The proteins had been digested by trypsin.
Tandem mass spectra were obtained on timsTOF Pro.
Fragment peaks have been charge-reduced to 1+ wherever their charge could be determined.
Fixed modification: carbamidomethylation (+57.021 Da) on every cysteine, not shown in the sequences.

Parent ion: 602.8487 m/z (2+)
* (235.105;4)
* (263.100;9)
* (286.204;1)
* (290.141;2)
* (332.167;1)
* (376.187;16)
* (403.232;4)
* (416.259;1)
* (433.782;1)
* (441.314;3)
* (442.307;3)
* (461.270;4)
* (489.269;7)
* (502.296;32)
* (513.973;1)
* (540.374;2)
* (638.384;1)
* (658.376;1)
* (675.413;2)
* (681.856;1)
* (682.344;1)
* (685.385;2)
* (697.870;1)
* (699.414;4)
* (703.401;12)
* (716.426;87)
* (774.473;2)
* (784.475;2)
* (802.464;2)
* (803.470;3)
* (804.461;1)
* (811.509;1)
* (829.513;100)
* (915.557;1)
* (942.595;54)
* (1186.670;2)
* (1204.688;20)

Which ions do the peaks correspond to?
{"290.141": "y2", "403.232": "y3", "502.296": "y4", "716.426": "y5", "829.513": "y6", "942.595": "y7", "263.100": "b2", "376.187": "b3", "489.269": "b4", "703.401": "b5", "802.464": "b6", "915.557": "b7", "699.414": "y5-NH3", "811.509": "y6-H2O", "685.385": "b5-H2O", "235.105": "a2", "774.473": "a6", "1204.688": "precursor", "540.374": "IIK(hib)V internal"}

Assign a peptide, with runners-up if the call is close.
{"DFIIK(hib)VIDR": "90%"}